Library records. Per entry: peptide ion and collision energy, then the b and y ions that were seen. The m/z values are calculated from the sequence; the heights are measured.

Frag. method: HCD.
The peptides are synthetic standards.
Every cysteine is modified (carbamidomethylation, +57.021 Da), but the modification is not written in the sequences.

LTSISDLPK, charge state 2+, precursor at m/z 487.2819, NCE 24
147.11	7	y1
215.14	70	b2
244.17	10	y2
302.17	2	b3
357.25	3	y3
380.22	4	y7++
415.26	1	b4
430.74	9	y8++
472.28	4	y4
559.31	25	y5
672.39	11	y6
730.40	3	b7
759.42	100	y7
860.47	24	y8

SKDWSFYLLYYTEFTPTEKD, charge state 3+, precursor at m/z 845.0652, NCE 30
134.04	9	y1
216.13	10	b2
262.14	25	y2
331.16	9	b3
517.24	7	b4
589.28	100	y5
604.27	6	b5
690.33	40	y6
751.34	8	b6
837.40	32	y7
914.40	25	b7
966.44	22	y8
1027.49	34	b8
1067.49	41	y9
1140.57	32	b9
1230.55	28	y10
1303.64	17	b10
1393.62	14	y11

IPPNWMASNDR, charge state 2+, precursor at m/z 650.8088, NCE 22
175.12	1	y1
211.14	15	b2
422.24	1	b4
491.22	1	y4
545.74	14	y9++
562.26	1	y5
594.27	100	y10++
608.32	2	b5
693.30	4	y6
739.36	2	b6
810.40	1	b7
879.38	2	y7
993.42	1	y8
1090.47	38	y9
1126.50	1	b10
1187.53	1	y10

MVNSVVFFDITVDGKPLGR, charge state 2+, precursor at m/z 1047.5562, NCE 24
231.12	8	b2
232.14	11	y2
345.16	8	b3
432.19	30	b4
442.28	68	y4
531.26	45	b5
627.39	54	y6
630.33	31	b6
742.42	25	y7
777.40	14	b7
782.43	18	y14++
841.49	13	y8
875.48	12	y16++
924.46	8	b8
932.50	36	y17++
942.54	33	y9
1039.49	25	b9
1055.62	39	y10
1170.65	55	y11
1253.62	9	b11
1317.72	68	y12
1464.78	100	y13
1563.85	84	y14
1652.84	9	b15
1662.92	11	y15
1864.00	9	y17

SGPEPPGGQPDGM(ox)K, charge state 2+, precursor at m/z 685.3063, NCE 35
145.06	2	b2
147.11	6	y1
242.11	24	b3
351.17	8	y3
371.16	20	b4
451.71	12	y9++
466.20	2	y4
500.23	100	y10++
563.25	19	y5
613.28	2	y12++
622.28	2	b7
679.30	2	b8
805.35	9	y8
807.36	5	b9
902.40	21	y9
999.46	64	y10
1128.50	2	y11

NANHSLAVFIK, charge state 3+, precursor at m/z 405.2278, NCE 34
147.11	87	y1
186.09	5	b2
204.14	6	y3++
219.10	1	b4++
253.67	6	y4++
260.20	68	y2
262.61	1	b5++
300.13	1	b3
407.27	100	y3
437.19	6	b4
457.78	10	y8++
506.33	50	y4
514.80	3	y9++
524.22	4	b5
577.37	45	y5
637.31	3	b6
690.45	6	y6
708.34	6	b7
777.49	12	y7
807.41	2	b8
914.55	1	y8

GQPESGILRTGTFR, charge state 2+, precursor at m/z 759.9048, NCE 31
175.12	45	y1
186.09	41	b2
322.19	4	y2
480.26	4	y4
510.80	3	y9++
554.32	82	y10++
581.30	13	y5
667.36	100	y12++
731.39	4	y13++
737.41	3	y6
938.51	4	b9
1333.72	10	y12
1344.69	14	b13

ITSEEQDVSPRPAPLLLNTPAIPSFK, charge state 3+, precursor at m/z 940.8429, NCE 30
147.11	7	y1
215.14	20	b2
294.18	10	y2
380.22	3	y7++
381.21	4	y3
431.21	5	b4
478.27	100	y4
560.26	5	b5
591.35	8	y5
705.92	3	y13++
759.44	32	y7
803.34	3	b7
860.49	8	y8
902.41	3	b8
916.54	7	y17++
960.06	17	y18++
974.53	13	y9
1009.59	6	y19++
1031.54	4	b19++
1087.61	6	y10
1195.66	4	y22++
1303.69	5	y24++

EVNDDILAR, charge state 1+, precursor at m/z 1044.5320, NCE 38
175.12	74	y1
229.12	19	b2
246.16	14	y2
343.16	6	b3
359.24	16	y3
458.19	20	b4
472.32	100	y4
573.22	37	b5
587.35	59	y5
686.30	7	b6
702.38	4	y6
799.38	7	b7
816.42	2	y7
915.49	9	y8

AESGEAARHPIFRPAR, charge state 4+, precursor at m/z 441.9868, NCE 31
175.12	2	y1
201.09	6	b2
286.18	1	y7+++
288.12	1	b3
343.21	1	y3
380.23	1	y6++
407.58	1	y10+++
428.76	2	y7++
431.25	4	y11+++
474.27	1	y12+++
493.28	8	y13+++
497.29	2	y8++
522.29	100	y14+++
565.30	24	y15+++
646.38	1	y5

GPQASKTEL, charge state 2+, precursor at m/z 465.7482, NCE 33
132.10	38	y1
155.08	100	b2
261.14	4	y2
283.14	34	b3
285.16	1	b6++
335.68	1	b7++
354.18	19	b4
362.19	14	y3
388.71	2	y7++
400.20	5	b8++
437.24	51	y8++
441.21	7	b5
490.29	32	y4
569.30	5	b6
577.32	58	y5
648.36	80	y6
670.35	8	b7
776.41	25	y7
799.39	10	b8

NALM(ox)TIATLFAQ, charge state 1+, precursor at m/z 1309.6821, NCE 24
660.34	48	b6
731.38	51	b7
832.42	40	b8
945.51	52	b9
1092.58	59	b10
1163.61	100	b11